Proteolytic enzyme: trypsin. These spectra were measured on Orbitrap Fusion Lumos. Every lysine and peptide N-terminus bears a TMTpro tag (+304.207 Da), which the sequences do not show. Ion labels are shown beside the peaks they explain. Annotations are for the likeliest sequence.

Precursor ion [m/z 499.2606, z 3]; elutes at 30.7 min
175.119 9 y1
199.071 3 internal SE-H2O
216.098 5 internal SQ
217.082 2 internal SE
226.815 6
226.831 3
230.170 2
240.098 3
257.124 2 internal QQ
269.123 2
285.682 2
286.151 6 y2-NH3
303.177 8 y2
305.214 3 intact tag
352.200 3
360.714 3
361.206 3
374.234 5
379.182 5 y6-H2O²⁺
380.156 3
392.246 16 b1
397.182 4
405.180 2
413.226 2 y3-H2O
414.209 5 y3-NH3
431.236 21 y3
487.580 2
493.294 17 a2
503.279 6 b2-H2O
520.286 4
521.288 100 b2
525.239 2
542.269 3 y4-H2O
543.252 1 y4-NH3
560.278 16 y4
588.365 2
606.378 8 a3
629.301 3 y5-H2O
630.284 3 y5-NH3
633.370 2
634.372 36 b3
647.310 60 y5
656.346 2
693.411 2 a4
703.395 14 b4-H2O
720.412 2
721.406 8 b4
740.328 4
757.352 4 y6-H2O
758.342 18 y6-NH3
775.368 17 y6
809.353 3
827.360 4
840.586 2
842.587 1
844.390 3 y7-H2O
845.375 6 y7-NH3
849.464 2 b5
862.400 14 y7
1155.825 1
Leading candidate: SELSQSEQQR - 0.99
Modified residues: only the fixed ones
Theoretical neutral mass: 1494.7599 Da
Observed mass: 1494.760 Da
Residues whose order the peaks leave open: none